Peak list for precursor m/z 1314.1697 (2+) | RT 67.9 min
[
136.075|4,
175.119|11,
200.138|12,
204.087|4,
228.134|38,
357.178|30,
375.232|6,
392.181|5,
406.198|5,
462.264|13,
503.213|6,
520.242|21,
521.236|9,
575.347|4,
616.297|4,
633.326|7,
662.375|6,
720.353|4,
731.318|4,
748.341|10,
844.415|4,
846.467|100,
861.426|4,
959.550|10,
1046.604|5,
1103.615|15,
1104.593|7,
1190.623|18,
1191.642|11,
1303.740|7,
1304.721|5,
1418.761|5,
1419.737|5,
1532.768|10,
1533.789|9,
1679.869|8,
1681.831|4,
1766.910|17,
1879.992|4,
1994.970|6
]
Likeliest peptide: NLEYIDLSFNDLSGSIPSSLSSLR
Probability: 99%
PTMs: none | Calculated monoisotopic mass: 2626.3126 Da | Error: +4.6 ppm | Cleavages seen: 20 of 23
Identified fragments: 136.08 immonium Y | 175.12 y(1) | 200.14 a(2) | 228.13 b(2) | 357.18 b(3) | 375.23 y(3) | 392.18 int. YID | 406.20 int. LEY | 462.26 y(4) | 503.21 b(4)-NH3 | 520.24 b(4) | 575.35 y(5) | 616.30 b(5)-NH3 | 633.33 b(5) | 662.38 y(6) | 720.35 a(6) | 731.32 b(6)-NH3 | 748.34 b(6) | 844.42 b(7)-NH3 | 846.47 y(8) | 861.43 b(7) | 959.55 y(9) | 1046.60 y(10) | 1103.62 y(11) | 1190.62 y(12) | 1303.74 y(13) | 1418.76 y(14) | 1532.77 y(15) | 1679.87 y(16) | 1766.91 y(17) | 1879.99 y(18) | 1994.97 y(19)

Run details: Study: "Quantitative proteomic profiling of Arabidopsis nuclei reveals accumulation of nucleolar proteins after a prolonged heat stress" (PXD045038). Organism: Arabidopsis thaliana. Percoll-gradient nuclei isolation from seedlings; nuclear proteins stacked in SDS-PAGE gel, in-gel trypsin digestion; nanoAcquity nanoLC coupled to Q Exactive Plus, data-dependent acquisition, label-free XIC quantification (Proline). Proteins were digested with trypsin. Source instrument: Q Exactive Plus.